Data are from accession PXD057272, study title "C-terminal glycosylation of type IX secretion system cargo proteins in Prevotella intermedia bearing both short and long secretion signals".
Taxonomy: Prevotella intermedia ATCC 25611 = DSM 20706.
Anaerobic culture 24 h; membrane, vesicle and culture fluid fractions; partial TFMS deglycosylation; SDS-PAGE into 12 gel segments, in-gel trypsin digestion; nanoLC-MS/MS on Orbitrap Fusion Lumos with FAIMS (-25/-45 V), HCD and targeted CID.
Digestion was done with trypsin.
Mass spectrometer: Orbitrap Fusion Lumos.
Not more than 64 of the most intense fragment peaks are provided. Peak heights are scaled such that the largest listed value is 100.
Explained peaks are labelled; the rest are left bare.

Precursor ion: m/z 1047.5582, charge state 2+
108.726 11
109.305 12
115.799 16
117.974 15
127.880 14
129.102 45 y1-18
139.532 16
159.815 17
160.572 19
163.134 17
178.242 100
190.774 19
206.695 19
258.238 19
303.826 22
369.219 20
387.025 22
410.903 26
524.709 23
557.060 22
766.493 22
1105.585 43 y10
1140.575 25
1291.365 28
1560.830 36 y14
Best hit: KYLEPTEKPVAEFKTDAK - 60%
Measured neutral mass: 2093.102 Da